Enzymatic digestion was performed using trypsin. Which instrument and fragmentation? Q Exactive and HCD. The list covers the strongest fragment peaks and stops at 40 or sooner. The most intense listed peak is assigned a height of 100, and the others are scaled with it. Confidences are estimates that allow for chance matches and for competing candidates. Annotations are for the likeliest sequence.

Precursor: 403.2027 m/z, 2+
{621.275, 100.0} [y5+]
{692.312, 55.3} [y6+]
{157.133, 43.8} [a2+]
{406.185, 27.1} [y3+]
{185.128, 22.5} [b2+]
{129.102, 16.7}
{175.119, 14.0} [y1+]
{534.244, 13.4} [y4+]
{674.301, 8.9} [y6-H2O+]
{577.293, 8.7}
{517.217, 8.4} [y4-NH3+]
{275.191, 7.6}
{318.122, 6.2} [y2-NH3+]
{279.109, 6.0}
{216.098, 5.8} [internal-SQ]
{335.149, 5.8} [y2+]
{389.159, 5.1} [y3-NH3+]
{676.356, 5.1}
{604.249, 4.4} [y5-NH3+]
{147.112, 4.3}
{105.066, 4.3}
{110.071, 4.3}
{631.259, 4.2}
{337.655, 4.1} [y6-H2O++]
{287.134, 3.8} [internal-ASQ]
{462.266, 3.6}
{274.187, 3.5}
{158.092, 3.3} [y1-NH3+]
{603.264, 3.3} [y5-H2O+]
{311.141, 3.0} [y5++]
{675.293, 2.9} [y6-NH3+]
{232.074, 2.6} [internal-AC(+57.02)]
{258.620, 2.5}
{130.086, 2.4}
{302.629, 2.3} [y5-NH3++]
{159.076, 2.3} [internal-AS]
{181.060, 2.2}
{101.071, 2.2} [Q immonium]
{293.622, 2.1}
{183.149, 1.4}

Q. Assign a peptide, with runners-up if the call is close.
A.
- LASQAC(+57.02)R (confident)

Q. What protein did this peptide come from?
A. Coagulation factor XII (F12, P00748), residues 173 to 179.